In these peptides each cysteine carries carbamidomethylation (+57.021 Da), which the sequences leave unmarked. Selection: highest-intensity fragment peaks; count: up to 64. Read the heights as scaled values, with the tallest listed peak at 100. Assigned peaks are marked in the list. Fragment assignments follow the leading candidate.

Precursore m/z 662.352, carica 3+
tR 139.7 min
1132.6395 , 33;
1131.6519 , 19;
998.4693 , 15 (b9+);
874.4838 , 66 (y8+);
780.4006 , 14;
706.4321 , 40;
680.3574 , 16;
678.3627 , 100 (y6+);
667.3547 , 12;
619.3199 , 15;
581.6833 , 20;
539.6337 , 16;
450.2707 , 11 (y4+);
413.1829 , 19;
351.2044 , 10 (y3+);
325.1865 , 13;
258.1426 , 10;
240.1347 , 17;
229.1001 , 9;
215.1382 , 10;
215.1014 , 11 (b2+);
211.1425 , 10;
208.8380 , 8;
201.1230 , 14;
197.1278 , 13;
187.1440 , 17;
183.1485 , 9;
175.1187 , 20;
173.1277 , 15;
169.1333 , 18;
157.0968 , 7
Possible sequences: {"VDNPDSEKLIPVPMVGFK": 0.90}
Matched intensity: 35%
Bonds covered: 6 of 17
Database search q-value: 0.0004
Protein match: Nuclear pore complex protein Nup54 (Nup54, Q8BTS4)
Organism: Mus musculus
Precursor neutral mass: 1984.034 Da
Order taken from the database: V1-D2, N3-L9, P11-V12, P13-M14, G16-K18

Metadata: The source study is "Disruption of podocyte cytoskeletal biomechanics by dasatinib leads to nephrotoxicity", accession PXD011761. The sample derives from Mus musculus. Sample conditions: strain: conditionally immortalized mouse podocyte line; material: differentiated podocytes (cultured cells); treatment: dasatinib; dose: 2 µM; time: 1 h treatment; extract: phosphotyrosine immunoprecipitation, in-gel trypsin digest. Cleaved with trypsin. Data were collected on Q Exactive.